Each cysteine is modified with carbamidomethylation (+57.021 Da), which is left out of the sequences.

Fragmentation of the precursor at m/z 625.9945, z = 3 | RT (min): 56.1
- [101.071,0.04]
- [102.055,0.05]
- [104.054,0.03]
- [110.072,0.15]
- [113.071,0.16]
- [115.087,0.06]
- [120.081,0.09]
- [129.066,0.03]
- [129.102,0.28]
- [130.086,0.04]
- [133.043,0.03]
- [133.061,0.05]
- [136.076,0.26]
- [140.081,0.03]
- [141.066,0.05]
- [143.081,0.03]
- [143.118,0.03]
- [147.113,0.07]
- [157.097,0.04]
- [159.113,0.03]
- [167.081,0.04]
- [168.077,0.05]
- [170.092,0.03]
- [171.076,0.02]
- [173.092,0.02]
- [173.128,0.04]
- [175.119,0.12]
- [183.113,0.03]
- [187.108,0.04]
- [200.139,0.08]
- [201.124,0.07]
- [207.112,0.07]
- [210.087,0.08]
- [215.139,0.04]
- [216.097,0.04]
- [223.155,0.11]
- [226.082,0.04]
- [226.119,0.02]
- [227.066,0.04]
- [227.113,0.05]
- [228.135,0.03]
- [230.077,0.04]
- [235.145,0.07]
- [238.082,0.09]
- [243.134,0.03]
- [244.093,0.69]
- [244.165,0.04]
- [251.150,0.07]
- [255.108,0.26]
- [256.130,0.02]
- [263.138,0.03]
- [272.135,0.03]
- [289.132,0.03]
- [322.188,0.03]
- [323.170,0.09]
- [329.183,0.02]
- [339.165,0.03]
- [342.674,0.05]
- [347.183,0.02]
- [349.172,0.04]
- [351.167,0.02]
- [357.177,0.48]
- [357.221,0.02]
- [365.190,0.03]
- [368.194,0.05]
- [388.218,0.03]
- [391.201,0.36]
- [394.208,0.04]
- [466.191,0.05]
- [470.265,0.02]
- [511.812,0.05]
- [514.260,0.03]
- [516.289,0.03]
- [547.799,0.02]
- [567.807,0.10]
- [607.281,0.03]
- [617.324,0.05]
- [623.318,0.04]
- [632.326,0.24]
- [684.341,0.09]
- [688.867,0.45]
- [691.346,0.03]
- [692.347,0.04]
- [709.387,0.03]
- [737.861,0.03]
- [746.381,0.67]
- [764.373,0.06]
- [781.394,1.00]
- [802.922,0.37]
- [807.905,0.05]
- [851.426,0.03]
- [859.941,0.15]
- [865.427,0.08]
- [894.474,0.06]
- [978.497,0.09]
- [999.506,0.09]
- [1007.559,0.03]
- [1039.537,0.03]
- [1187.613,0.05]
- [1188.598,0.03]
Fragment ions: 175.119 y1 +R, 516.289 y4 +NLN, 978.497 y8, 567.807 y9²⁺ +R, 632.326 y10²⁺ +E, 688.867 y11²⁺ +I, 746.381 y12²⁺ +D, 802.922 y13²⁺ +L, 859.941 y14²⁺ +N, 272.135 b2 +R[Deamidated]N, 737.861 b12²⁺, 851.426 b14²⁺ +LN, 623.318 y10-H2O²⁺, 255.108 b2-NH3, 368.194 b3-NH3, 357.221 a3, 329.183 internal TNL, 514.260 internal DIER, 102.055 imm(E), 136.076 imm(Y)
Rank 1: R[Deamidated]NLDIERPTYTNLNR (0.85)
Theoretical neutral mass: 1874.9599 Da; Precursor mass error: +1.0 ppm; Share of listed intensity explained: 32%; Cleavages seen: 10 of 14; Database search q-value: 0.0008; Order not fixed by the main ion series: P8-T11, L13-N14

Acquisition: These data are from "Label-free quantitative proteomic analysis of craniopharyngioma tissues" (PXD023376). This one is from Homo sapiens. Conditions of this sample: material: tumor tissue; clinical group: papillary craniopharyngioma. Proteins were digested with trypsin. Fragmentation by HCD; spectra measured on Q Exactive Plus.